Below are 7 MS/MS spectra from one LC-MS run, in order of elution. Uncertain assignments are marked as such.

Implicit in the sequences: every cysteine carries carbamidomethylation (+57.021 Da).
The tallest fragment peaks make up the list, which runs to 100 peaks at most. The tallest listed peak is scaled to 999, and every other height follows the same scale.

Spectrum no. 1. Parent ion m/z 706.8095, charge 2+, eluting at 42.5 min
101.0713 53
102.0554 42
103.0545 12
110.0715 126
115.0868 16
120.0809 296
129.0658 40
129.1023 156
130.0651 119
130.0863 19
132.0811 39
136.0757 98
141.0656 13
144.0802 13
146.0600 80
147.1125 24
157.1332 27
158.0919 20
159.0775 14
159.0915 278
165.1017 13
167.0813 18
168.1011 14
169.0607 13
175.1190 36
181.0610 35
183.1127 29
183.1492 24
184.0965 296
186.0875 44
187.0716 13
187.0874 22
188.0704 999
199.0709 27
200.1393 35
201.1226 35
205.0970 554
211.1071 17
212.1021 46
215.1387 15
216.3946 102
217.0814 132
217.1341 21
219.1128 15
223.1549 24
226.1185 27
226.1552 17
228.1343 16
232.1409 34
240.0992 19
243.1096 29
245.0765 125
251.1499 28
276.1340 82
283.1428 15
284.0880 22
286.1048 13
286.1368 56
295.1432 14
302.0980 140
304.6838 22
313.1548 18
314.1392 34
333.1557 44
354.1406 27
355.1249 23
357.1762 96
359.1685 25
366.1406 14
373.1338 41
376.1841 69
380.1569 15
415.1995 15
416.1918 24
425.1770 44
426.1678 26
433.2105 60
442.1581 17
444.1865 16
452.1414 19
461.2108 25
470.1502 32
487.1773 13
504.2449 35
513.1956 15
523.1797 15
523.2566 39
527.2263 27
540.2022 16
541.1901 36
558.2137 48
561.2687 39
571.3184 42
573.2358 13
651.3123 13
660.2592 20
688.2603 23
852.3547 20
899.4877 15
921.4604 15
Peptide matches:
#1 DEGANAFFK(succ)GAW, high, 90%
Peak identities:
205.0970 → y1 +W
276.1340 → y2 +A
333.1557 → y3 +G
561.2687 → y4 +K(succ)
245.0765 → b2 +DE
302.0980 → b3 +G
373.1338 → b4 +A
487.1773 → b5 +N
558.2137 → b6 +A
852.3547 → b8 +FF
187.0874 → y1-18
284.0880 → b3-18
355.1249 → b4-18
470.1502 → b5-17
540.2022 → b6-18
541.1901 → b6-17
688.2603 → b7-17
217.0814 → a2
243.1096 → internal GAN
357.1762 → internal K(succ)GA
433.2105 → internal FK(succ)G
504.2449 → internal FK(succ)GA
523.2566 → internal FFK(succ)
102.0554 → imm(E)
120.0809 → imm(F)
159.0915 → imm(W)

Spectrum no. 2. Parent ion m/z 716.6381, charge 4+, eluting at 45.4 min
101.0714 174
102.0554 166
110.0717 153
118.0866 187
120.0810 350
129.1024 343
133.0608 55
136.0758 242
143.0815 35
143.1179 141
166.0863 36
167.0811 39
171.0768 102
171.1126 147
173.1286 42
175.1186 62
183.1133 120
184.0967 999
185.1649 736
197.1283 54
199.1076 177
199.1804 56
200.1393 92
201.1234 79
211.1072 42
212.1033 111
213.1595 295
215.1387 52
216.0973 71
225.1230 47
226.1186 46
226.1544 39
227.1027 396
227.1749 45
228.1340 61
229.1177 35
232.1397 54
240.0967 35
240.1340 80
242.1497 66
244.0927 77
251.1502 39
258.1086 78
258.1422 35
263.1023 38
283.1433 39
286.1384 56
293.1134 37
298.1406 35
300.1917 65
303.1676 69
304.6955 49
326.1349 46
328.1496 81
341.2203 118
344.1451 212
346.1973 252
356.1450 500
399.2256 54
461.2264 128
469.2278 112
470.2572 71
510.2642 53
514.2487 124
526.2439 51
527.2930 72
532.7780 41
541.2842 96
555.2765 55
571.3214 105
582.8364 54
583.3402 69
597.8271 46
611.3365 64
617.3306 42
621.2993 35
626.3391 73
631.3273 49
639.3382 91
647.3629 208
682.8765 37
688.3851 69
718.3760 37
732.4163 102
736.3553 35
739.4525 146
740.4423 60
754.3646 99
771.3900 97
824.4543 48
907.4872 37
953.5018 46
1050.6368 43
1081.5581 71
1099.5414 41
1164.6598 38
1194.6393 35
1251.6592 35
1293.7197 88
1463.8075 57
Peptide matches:
#1 VIQELRPTLNELGISTPEELGLDK(succ)V, high, 90%
Peak identities:
118.0866 → y1 +V
346.1973 → y2 +K(succ)
461.2264 → y3 +D
631.3273 → y5 +GL
1099.5414 → y9
213.1595 → b2 +VI
341.2203 → b3 +Q
470.2572 → b4 +E
583.3402 → b5 +L
739.4525 → b6 +R
1050.6368 → b9 +PTL
1164.6598 → b10 +N
582.8364 → b10^2
1293.7197 → b11 +E
647.3629 → b11^2
1463.8075 → b13 +LG
732.4163 → b13^2
1081.5581 → y9-18
541.2842 → y9-18^2
185.1649 → a2
286.1384 → internal STP
328.1496 → internal TPE
356.1450 → internal PEE
399.2256 → internal ISTP
469.2278 → internal PEEL
514.2487 → internal GLDK(succ)
527.2930 → internal QELR
555.2765 → internal PTLNE
639.3382 → internal PEELGL
101.0714 → imm(Q)
102.0554 → imm(E)

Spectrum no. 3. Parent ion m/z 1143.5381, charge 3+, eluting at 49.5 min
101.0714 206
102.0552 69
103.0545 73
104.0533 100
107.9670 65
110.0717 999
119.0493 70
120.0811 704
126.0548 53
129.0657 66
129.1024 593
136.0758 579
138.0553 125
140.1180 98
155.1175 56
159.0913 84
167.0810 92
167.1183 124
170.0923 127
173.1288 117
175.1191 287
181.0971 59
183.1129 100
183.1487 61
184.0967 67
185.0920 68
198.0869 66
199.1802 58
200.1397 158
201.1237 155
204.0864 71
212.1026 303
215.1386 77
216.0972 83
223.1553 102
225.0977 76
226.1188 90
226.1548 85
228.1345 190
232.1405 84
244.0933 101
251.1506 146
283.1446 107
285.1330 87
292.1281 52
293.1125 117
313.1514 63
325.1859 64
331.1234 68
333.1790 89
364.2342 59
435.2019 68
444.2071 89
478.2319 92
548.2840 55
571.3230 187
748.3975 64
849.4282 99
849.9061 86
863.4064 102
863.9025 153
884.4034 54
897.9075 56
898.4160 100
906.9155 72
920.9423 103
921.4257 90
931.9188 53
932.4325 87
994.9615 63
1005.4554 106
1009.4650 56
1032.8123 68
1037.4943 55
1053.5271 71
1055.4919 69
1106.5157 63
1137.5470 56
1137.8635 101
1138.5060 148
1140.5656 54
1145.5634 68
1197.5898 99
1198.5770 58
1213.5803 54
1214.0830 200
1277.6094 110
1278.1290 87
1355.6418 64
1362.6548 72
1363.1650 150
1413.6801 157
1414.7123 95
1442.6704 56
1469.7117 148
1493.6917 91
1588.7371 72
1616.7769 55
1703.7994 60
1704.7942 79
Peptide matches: no confident match

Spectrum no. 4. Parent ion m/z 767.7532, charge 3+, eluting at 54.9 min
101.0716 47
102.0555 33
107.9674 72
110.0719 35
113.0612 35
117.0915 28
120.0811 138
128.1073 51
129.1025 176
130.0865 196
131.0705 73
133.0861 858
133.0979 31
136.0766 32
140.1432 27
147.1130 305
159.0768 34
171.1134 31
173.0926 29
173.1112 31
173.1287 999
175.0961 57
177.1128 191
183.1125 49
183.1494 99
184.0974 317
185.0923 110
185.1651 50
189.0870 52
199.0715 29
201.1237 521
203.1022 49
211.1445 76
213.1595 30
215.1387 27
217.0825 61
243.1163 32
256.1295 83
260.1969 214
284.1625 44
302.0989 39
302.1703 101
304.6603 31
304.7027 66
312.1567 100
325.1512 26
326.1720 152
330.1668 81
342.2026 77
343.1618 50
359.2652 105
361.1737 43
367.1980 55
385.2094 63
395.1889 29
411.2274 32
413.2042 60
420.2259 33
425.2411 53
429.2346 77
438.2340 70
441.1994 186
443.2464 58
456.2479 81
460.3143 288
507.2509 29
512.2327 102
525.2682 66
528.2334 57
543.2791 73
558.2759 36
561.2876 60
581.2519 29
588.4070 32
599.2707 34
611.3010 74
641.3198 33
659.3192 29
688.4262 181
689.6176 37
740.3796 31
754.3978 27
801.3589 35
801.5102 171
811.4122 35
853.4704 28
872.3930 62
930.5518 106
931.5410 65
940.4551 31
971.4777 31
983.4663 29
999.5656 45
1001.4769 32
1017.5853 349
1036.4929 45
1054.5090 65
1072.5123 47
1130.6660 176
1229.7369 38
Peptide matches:
#1 TVTTASPLDDAVLSELK(succ)TVLK, high, 90%
Peak identities:
147.1130 → y1 +K
260.1969 → y2 +L
359.2652 → y3 +V
460.3143 → y4 +T
688.4262 → y5 +K(succ)
801.5102 → y6 +L
930.5518 → y7 +E
1017.5853 → y8 +S
1130.6660 → y9 +L
1229.7369 → y10 +V
201.1237 → b2 +TV
302.1703 → b3 +T
561.2876 → b6 +TAS
1001.4769 → b10
1072.5123 → b11 +A
129.1025 → y1-18
130.0865 → y1-17
999.5656 → y8-18
183.1125 → b2-18
284.1625 → b3-18
385.2094 → b4-18
456.2479 → b5-18
543.2791 → b6-18
983.4663 → b10-18
1054.5090 → b11-18
173.1287 → a2
159.0768 → internal AS
171.1134 → internal AV
173.0926 → internal TA
183.1494 → internal PL-28
185.0923 → internal SP
185.1651 → internal VL-28
189.0870 → internal SE-28
199.0715 → internal SE-18
203.1022 → internal TT
211.1445 → internal PL
213.1595 → internal VL
217.0825 → internal SE
256.1295 → internal ASP
302.0989 → internal DDA
312.1567 → internal K(succ)T-18
326.1720 → internal PLD
330.1668 → internal K(succ)T
342.2026 → internal LK(succ)
361.1737 → internal TTAS
411.2274 → internal K(succ)TV-18
413.2042 → internal SPLD
429.2346 → internal K(succ)TV
441.1994 → internal PLDD
512.2327 → internal PLDDA
558.2759 → internal SELK(succ)
611.3010 → internal PLDDAV
102.0555 → imm(E)

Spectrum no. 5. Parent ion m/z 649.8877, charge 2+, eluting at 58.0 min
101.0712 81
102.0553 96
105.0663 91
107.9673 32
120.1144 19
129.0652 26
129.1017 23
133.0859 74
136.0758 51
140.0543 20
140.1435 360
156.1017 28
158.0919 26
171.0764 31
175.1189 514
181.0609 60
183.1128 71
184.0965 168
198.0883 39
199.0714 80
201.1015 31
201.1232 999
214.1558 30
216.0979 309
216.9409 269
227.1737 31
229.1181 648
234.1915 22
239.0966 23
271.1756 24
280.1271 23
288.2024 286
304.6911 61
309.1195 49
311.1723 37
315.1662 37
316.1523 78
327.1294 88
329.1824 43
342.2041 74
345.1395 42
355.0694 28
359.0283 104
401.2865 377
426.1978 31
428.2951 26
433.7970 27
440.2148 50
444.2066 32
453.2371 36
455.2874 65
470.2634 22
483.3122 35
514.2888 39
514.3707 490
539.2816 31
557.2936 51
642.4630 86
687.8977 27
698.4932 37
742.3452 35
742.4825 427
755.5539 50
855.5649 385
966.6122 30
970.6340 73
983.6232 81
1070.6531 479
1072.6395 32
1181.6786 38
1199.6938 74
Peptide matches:
#1 VESQLK(succ)ILIR, high, 90%
Peak identities:
175.1189 → y1 +R
288.2024 → y2 +I
401.2865 → y3 +L
514.3707 → y4 +I
742.4825 → y5 +K(succ)
855.5649 → y6 +L
983.6232 → y7 +Q
1070.6531 → y8 +S
1199.6938 → y9 +E
229.1181 → b2 +VE
316.1523 → b3 +S
444.2066 → b4 +Q
557.2936 → b5 +L
158.0919 → y1-17
271.1756 → y2-17
1181.6786 → y9-18
426.1978 → b4-18
539.2816 → b5-18
201.1232 → a2
198.0883 → internal SQ-18
216.0979 → internal SQ
227.1737 → internal IL
311.1723 → internal SQL-18
327.1294 → internal ESQ-18
329.1824 → internal SQL
342.2041 → internal LK(succ)
345.1395 → internal ESQ
455.2874 → internal LK(succ)I
470.2634 → internal QLK(succ)
101.0712 → imm(Q)
102.0553 → imm(E)

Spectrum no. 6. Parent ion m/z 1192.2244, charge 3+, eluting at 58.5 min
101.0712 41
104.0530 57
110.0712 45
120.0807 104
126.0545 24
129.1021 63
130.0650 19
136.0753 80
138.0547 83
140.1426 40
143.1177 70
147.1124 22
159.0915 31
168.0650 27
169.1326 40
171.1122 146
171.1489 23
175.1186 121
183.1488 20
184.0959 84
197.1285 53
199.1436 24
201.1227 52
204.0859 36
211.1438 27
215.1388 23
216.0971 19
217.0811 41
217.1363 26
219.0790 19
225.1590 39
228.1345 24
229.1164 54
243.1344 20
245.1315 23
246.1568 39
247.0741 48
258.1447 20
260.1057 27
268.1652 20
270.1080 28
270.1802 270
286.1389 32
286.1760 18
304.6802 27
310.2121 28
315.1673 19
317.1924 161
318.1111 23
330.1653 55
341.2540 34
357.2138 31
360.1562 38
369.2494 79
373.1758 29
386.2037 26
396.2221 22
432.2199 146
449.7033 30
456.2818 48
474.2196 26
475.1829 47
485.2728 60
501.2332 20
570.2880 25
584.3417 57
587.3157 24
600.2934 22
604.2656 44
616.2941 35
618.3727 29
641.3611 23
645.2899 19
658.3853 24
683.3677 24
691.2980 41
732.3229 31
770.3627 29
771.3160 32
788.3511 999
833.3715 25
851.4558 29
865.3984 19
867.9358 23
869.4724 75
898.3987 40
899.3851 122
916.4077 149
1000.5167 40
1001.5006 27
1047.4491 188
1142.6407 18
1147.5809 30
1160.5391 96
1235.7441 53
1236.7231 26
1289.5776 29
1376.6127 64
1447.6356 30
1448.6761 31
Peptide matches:
#1 AVVVSGAGK(succ)MFTSGIDLMDM(ox)ASELMQPSGDDAAR via the M+1 peak, low, 45%
#2 AVVVSGAGK(succ)MFTSGIDLM(ox)DMASELMQPSGDDAAR via the M+1 peak, low, 40%
Peak identities (top candidate):
175.1186 → y1 +R
246.1568 → y2 +A
317.1924 → y3 +A
432.2199 → y4 +D
604.2656 → y6 +GD
691.2980 → y7 +S
788.3511 → y8 +P
916.4077 → y9 +Q
1047.4491 → y10 +M
1160.5391 → y11 +L
1289.5776 → y12 +E
645.2899 → y12^2
1376.6127 → y13 +S
1447.6356 → y14 +A
171.1122 → b2 +AV
270.1802 → b3 +V
369.2494 → b4 +V
456.2818 → b5 +S
584.3417 → b7 +GA
641.3611 → b8 +G
869.4724 → b9 +K(succ)
1000.5167 → b10 +M
1147.5809 → b11 +F
771.3160 → y8-17
898.3987 → y9-18
899.3851 → y9-17
449.7033 → y9-18^2
851.4558 → b9-18
143.1177 → a2
341.2540 → a4
171.1489 → internal VV-28
199.1436 → internal VV
201.1227 → internal ID-28
215.1388 → internal EL-28
216.0971 → internal SGA
217.0811 → internal SE
217.1363 → internal LM-28
219.0790 → internal M(ox)A
229.1164 → internal ID
243.1344 → internal EL
245.1315 → internal LM
247.0741 → internal MD
258.1447 → internal SGI
260.1057 → internal MQ
268.1652 → internal VVS-18
286.1389 → internal GK(succ)
286.1760 → internal VVS
315.1673 → internal VSGA
330.1653 → internal SEL
360.1562 → internal K(succ)M
475.1829 → internal DLMD
101.0712 → imm(Q)
104.0530 → imm(M)
120.0807 → imm(F)

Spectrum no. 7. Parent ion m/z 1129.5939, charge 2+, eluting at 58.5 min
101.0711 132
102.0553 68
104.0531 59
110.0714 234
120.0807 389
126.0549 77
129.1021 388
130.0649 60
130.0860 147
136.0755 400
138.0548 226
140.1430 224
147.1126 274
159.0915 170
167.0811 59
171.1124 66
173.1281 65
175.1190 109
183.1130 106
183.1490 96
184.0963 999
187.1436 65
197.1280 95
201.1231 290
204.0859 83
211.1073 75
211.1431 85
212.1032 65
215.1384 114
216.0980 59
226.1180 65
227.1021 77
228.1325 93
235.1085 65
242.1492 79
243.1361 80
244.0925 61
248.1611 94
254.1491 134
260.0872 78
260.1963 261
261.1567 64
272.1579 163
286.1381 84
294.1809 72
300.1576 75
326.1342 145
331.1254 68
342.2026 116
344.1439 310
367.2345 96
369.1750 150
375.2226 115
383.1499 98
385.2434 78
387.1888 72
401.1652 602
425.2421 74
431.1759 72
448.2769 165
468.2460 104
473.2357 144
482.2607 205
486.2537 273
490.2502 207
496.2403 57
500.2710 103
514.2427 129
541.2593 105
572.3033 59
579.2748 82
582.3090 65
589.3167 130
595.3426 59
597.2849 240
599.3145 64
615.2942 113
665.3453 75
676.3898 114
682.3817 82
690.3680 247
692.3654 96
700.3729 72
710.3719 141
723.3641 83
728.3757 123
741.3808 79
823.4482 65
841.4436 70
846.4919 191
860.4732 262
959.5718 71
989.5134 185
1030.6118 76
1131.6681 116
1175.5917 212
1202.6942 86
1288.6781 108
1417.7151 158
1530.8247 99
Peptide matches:
#1 K(succ)N(deam)GLTLIELWEGLTVDDIK, high, 90%
Peak identities:
147.1126 → y1 +K
260.1963 → y2 +I
375.2226 → y3 +D
490.2502 → y4 +D
589.3167 → y5 +V
690.3680 → y6 +T
860.4732 → y8 +GL
989.5134 → y9 +E
1175.5917 → y10 +W
1288.6781 → y11 +L
1417.7151 → y12 +E
344.1439 → b2 +K(succ)N(deam)
401.1652 → b3 +G
514.2427 → b4 +L
615.2942 → b5 +T
728.3757 → b6 +L
129.1021 → y1-18
130.0860 → y1-17
486.2537 → y9-18^2
326.1342 → b2-18
383.1499 → b3-18
496.2403 → b4-18
597.2849 → b5-18
710.3719 → b6-18
823.4482 → b7-18
201.1231 → a1
254.1491 → internal GLT-18
272.1579 → internal GLT
286.1381 → internal N(deam)GL
385.2434 → internal GLTL
387.1888 → internal N(deam)GLT
431.1759 → internal TVDD
102.0553 → imm(E)
159.0915 → imm(W)

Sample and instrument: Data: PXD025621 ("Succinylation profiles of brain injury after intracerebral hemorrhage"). Taxonomy: Mus musculus. Experimental condition: strain: C57BL/6; material: brain tissue; treatment: sham (saline injection); time: 3 days after surgery; extract: succinyllysine-enriched peptides. The proteins had been digested by trypsin. These are HCD spectra acquired on Q Exactive HF.